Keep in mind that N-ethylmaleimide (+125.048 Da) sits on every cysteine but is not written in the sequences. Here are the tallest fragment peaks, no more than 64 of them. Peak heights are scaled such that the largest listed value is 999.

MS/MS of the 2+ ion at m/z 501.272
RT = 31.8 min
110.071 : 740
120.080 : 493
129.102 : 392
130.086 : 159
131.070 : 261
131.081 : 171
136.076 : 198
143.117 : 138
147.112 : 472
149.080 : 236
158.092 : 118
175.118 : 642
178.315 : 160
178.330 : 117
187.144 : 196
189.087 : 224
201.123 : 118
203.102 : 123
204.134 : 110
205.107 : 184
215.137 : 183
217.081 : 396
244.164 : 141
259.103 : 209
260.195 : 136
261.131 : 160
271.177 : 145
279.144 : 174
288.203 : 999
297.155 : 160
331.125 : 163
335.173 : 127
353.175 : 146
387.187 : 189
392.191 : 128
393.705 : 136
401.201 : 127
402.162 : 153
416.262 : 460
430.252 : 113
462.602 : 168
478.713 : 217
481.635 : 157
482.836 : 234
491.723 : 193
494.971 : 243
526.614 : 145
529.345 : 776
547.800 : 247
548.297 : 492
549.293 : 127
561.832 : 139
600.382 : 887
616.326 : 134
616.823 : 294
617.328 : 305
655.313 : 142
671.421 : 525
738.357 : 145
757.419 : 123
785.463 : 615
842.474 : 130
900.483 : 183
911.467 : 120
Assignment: TDNAALLQR - 98%
Chemical formula: C41H72N14O15
Explained intensity: 31%
Fragment annotation:
  158.092 y_1-NH3
  175.118 y_1
  189.087 a_2
  217.081 b_2
  331.125 b_3
  402.162 b_4
  416.262 y_3
  529.345 y_4
  600.382 y_5
  671.421 y_6
  785.463 y_7
  900.483 y_8

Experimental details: The study's record names Yarrowia lipolytica and Rhodotorula toruloides. Enzyme used for proteolysis: trypsin. Peptides were fragmented with HCD.